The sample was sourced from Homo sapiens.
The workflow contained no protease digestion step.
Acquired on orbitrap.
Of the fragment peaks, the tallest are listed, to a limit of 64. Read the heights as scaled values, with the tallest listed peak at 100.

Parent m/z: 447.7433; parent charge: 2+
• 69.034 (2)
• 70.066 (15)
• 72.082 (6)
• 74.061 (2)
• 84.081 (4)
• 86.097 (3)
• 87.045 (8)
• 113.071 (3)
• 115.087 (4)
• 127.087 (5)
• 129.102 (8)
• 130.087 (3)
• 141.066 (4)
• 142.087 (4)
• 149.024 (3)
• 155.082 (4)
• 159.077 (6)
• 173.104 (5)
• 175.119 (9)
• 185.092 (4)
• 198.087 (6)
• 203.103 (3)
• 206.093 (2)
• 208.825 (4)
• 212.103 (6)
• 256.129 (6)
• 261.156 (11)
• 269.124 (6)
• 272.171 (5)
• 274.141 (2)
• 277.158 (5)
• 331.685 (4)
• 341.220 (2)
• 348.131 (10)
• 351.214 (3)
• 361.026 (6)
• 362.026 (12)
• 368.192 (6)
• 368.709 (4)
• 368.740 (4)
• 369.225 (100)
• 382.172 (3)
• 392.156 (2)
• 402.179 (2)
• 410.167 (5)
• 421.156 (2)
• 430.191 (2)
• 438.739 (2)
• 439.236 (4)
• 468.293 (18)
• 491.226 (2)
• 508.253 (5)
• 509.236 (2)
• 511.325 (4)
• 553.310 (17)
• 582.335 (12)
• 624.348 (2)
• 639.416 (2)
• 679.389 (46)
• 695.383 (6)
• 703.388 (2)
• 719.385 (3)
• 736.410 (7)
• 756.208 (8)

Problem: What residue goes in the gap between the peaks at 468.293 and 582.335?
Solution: The peaks are 114.042 apart, matching asparagine (N) with residue mass 114.043.

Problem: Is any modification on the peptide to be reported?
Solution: No reportable modification.

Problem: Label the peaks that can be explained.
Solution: 175.119 is y1 | 272.171 is y2 | 369.225 is y3 | 468.293 is y4 | 582.335 is y5 | 679.389 is y6 | 736.410 is y7 | 368.709 is y7^2+ | 159.077 is b2 | 351.214 is y3-H2O | 331.685 is y6-NH3^2+ | 719.385 is y7-NH3 | 141.066 is b2-H2O | 198.087 is b3-H2O | 410.167 is b5-NH3 | 508.253 is b6-H2O | 509.236 is b6-NH3 | 438.739 is prec-H2O^2+ | 127.087 is internal GP-CO | 155.082 is internal GP | 212.103 is internal PN | 256.129 is internal TGP | 269.124 is internal GPN | 368.192 is internal GPNV | 70.066 is P immonium | 72.082 is V immonium | 74.061 is T immonium

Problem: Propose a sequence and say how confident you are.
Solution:
1. GTGPNVPPR, 99%

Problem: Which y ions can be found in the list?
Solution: y1, y2, y3, y4, y5, y6 and y7.

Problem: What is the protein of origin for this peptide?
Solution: Inactive tyrosine-protein kinase PEAK1 (PEAK1, Q9H792), residues 554 to 562.

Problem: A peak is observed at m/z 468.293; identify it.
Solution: Peak m/z 468.293 -> y4: the last 4 residues (VPPR), charge 1+.